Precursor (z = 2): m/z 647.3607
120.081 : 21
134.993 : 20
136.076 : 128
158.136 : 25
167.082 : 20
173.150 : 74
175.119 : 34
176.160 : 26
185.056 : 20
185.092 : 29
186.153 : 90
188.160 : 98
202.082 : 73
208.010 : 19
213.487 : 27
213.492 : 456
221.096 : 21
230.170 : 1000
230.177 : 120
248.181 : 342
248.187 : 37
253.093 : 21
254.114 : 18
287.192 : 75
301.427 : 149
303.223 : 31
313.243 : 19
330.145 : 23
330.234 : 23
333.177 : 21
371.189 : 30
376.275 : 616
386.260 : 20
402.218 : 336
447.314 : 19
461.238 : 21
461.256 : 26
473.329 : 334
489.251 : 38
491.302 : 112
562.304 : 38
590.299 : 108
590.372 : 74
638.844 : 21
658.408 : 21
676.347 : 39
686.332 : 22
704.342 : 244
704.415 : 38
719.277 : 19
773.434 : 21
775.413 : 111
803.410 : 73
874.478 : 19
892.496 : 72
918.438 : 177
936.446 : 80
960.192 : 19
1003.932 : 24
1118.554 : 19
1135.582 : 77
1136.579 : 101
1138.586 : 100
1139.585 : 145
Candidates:
1) (+229.16)-GDSTNVDK(+229.16) (confidence 0.90)
PTMs: a TMT 6/10/11-plex tag on the N-terminus and a TMT 6/10/11-plex tag on K8
Elemental formula: C48[13C]8H94N12[15N]2O20
Calculated monoisotopic mass: 1292.6978 Da
Mass error: +7.0 ppm
Bonds covered: 7 of 7
Protein match: Pantothenate kinase 1 (Pank1, Q8K4K6)
Position in protein: 416-423
Taxon: Mus musculus
Precursor neutral mass: 1292.707 Da
Stretches of unproven order: none
Peak labels:
mz,ion
230.170,whole tag
287.192,b1
376.275,y1
402.218,b2
461.256,a3
489.251,b3
491.302,y2
562.304,a4
590.299,b4
590.372,y3
638.844,prec-NH3^2
676.347,a5
686.332,b5-H2O
704.342,b5
704.415,y4
775.413,a6
803.410,b6
874.478,y6-H2O
892.496,y6
918.438,b7

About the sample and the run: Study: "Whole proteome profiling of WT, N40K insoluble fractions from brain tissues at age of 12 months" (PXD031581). The biological source of the sample is Mus musculus. Experimental condition: run type: fraction series; material: hippocampus; time: 12 months of age; extract: RIPA-insoluble fraction (8 M urea, 2% SDS); tmt mix: wild type and N40K transgenic; fraction: 25. The digesting enzyme was trypsin. Instrument = Q Exactive HF; fragmentation = HCD.